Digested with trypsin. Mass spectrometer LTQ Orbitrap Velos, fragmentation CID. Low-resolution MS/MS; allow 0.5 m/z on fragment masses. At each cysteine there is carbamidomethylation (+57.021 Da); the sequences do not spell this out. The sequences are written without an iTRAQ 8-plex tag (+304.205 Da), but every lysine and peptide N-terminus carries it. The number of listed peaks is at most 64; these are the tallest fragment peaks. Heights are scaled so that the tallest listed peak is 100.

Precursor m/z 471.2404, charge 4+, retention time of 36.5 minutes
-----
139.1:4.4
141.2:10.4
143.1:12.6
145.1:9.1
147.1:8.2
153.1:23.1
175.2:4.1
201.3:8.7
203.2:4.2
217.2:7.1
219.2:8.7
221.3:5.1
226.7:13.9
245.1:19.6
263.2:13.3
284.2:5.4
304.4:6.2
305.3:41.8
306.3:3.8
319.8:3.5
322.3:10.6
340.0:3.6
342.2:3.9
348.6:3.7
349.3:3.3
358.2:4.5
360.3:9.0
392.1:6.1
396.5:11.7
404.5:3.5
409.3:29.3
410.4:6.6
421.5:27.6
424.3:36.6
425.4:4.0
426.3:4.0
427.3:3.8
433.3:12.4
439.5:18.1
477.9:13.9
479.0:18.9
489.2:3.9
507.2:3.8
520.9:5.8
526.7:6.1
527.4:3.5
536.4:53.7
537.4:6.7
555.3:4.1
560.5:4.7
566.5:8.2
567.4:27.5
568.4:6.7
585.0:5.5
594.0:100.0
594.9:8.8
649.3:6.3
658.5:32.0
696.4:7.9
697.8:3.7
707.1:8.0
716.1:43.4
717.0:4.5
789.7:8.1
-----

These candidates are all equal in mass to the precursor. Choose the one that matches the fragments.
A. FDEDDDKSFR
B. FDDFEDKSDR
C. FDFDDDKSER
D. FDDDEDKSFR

A, sequence FDEDDDKSFR.

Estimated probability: 99%
Assigned peaks: 175.2: y1+, 322.3: y2+, 409.3: y3+, 421.5: y4++, 479.0: y5++, 536.4: y6++, 594.0: y7++, 396.5: y7+++, 658.5: y8++, 439.5: y8+++, 716.1: y9++, 477.9: y9+++, 567.4: b2+, 696.4: b3+, 305.3: y2-NH3+, 424.3: a1+, 410.4: y3+ 13C, 568.4: b2+ 13C